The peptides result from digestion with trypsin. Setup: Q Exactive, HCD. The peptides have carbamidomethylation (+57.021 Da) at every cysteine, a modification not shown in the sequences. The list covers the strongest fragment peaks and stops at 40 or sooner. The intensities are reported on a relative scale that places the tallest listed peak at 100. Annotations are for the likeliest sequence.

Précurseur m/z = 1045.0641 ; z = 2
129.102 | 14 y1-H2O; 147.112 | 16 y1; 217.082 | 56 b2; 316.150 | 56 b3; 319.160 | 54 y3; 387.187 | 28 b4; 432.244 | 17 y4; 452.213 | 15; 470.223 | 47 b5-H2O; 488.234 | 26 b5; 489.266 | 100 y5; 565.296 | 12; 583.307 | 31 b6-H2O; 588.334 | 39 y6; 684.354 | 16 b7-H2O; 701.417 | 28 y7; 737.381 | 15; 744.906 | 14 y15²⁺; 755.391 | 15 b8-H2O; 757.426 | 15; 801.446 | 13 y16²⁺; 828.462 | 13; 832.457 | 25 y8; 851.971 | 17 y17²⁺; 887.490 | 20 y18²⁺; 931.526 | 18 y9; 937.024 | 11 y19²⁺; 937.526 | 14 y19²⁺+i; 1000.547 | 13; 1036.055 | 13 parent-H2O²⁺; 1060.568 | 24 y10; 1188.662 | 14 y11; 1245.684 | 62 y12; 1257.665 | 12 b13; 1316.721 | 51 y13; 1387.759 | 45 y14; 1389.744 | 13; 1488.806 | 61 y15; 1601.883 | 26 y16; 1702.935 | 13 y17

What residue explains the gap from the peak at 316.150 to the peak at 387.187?
The gap is 71.037, which matches alanine (A), residue mass 71.037.

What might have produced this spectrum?
SEVATLTAAGKEVMLVGIGDK
Reliability: confident, 99%